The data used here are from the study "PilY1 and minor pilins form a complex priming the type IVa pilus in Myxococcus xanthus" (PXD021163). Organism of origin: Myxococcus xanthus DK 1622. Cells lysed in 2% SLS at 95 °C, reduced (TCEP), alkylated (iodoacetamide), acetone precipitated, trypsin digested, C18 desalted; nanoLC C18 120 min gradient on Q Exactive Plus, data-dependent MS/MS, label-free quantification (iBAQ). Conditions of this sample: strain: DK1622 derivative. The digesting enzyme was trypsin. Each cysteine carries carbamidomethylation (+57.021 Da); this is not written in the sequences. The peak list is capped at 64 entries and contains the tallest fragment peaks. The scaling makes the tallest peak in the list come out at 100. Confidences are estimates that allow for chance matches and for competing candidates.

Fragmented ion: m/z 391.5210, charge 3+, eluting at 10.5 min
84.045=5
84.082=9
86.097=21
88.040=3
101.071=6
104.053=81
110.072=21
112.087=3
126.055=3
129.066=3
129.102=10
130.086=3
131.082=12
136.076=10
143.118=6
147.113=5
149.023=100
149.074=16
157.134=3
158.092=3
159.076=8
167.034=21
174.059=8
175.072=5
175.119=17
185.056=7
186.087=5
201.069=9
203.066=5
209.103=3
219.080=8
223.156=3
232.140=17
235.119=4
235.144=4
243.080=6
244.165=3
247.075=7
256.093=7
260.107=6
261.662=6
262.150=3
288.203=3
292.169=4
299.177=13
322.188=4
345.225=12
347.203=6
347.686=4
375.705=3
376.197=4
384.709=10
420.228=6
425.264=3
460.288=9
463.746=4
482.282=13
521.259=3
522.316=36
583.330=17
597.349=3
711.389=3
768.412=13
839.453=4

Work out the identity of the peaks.
175.119 y1+ +R, 232.140 y2+ +G, 345.225 y3+ +I, 482.282 y4+ +H, 583.330 y5+ +T, 292.169 y5++, 711.389 y6+ +Q, 768.412 y7+ +G, 384.709 y7++, 839.453 y8+ +A, 420.228 y8++, 463.746 y9++ +S, 521.259 y10++ +D, 247.075 b2+ +MD, 158.092 y1-NH3+, 347.686 y6-NH3++, 375.705 y7-H2O++, 376.197 y7-NH3++, 219.080 a2+, 129.066 int(AG), 131.082 int(SA-CO), 159.076 int(SA), 175.072 int(DS-CO), 185.056 int(DS-H2O), 186.087 int(GQ), 203.066 int(DS), 84.045 imm Q-NH3, 86.097 imm L/I, 88.040 imm D, 101.071 imm Q, 104.053 imm M, 110.072 imm H, 112.087 imm R-NH3

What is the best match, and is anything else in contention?
  MDSAGQTHIGR | 99%

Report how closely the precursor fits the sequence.
The m/z should be 391.5207 in theory, so the error is +0.7 ppm.

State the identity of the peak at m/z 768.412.
m/z 768.412 is labelled y7+, which refers to the last 7 residues (GQTHIGR), charge 1+.

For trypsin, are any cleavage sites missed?
Zero.